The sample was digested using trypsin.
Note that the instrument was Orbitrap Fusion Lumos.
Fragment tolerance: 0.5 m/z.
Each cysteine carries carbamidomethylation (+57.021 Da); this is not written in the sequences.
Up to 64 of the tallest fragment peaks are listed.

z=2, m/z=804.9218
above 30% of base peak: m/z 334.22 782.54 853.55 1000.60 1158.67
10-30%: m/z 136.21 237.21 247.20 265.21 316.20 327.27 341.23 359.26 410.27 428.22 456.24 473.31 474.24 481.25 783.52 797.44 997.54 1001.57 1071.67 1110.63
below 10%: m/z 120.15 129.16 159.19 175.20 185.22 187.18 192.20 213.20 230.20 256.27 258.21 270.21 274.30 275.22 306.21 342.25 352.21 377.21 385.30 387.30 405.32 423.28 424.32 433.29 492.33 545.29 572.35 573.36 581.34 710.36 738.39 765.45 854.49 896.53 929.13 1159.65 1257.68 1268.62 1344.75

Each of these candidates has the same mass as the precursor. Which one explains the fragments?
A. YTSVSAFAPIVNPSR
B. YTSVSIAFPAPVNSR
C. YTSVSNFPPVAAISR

YTSVSAFAPIVNPSR, labeled A. Series b and y, matched ions: 13 for A, 8 for B and 9 for C.

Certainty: 0.99
Labelled peaks:
mz,ion
120.15,Imm-F
175.20,y1
237.21,a2
247.20,b2-H2O
265.21,b2
334.22,b3-H2O
341.23,y3-H2O
352.21,b3
359.26,y3
423.28,a4
433.29,b4-H2O
456.24,y4-NH3
473.31,y4
572.35,y5
581.34,a6
738.39,b7-H2O
765.45,y7-NH3
782.54,y7
783.52,y7 isotope
853.55,y8
854.49,y8 isotope
896.53,a9
1000.60,y9
1001.57,y9 isotope
1071.67,y10
1158.67,y11
1159.65,y11 isotope
1257.68,y12
1344.75,y13